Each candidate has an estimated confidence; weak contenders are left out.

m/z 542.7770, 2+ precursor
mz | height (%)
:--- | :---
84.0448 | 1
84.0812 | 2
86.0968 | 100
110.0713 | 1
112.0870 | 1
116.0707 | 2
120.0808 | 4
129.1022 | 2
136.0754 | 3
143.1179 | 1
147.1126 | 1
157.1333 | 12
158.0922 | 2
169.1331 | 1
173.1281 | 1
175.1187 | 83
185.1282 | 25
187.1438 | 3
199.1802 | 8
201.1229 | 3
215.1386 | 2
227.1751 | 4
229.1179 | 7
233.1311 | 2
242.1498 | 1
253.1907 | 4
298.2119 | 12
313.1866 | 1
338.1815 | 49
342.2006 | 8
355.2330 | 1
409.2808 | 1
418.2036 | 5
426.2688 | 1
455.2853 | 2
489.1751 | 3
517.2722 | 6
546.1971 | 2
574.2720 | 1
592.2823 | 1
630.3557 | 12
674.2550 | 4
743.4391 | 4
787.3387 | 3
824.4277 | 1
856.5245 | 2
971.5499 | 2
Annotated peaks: 175.1187 -> y1+ +R, 338.1815 -> y2+ +Y, 489.1751 -> y3+ +C(triox), 546.1971 -> y4+ +G, 674.2550 -> y6+ +GA, 787.3387 -> y7+ +L, 185.1282 -> b2+ +LA, 298.2119 -> b3+ +I, 158.0922 -> y1-NH3+, 157.1333 -> a2+, 199.1802 -> IL-CO internal, 227.1751 -> IL internal, 242.1498 -> LGA internal, 355.2330 -> AILG internal, 86.0968 -> L/I immonium, 112.0870 -> R-NH3 immonium, 136.0754 -> Y immonium
Ranked matches:
#1 LAILGAGC(triox)YR	90%
Calculated mass: 1083.5383 Da | Protein: 5,10-methenyltetrahydromethanopterin hydrogenase (hmd, Q50758) | Location: 3-12 | Species: Methanothermobacter thermautotrophicus | Precursor neutral mass: 1083.539 Da

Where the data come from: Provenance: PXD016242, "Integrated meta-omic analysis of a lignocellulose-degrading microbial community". Sample conditions: organism: SEM1b microbial consortium (Ruminiclostridium thermocellum, Coprothermobacter proteolyticus, Methanothermobacter thermautotrophicus and others); material: cells from culture; medium: spruce cellulose medium; time: 13 h. Enzyme: trypsin. Fragmentation was carried out by HCD, with Q Exactive as the instrument.